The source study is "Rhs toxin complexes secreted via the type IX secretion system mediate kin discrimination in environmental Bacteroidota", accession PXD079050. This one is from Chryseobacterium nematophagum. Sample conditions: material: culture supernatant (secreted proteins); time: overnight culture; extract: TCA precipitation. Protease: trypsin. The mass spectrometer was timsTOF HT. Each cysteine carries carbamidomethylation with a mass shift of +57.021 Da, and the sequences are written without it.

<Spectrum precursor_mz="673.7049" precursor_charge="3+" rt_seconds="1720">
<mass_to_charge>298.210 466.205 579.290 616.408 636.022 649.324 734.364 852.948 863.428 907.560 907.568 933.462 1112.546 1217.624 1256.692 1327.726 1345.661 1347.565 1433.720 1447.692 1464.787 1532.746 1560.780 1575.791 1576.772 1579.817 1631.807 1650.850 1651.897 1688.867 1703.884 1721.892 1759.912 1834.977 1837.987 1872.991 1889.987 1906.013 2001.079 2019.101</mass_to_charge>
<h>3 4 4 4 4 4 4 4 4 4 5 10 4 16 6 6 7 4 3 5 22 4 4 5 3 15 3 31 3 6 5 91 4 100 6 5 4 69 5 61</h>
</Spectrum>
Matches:
1) IAIAADHAGYEYKEIVKK, 0.99
Monoisotopic mass: 2018.0837 Da; Share of listed intensity explained: 78%; Protein: Ribose 5-phosphate isomerase B (rpiB, A0A3M7LGT3); Observed mass: 2018.093 Da; Order not shown by the fragments: G9-E11, Y12-K13, I15-K17
Assignments: 298.210 b3; 616.408 y5; 907.560 y7; 1112.546 b11; 1256.692 y10; 1327.726 y11; 1464.787 y12; 1532.746 b14; 1579.817 y13; 1650.850 y14; 1703.884 y15-H2O; 1721.892 y15; 1834.977 y16; 1872.991 b17; 1906.013 y17; 2019.101 parent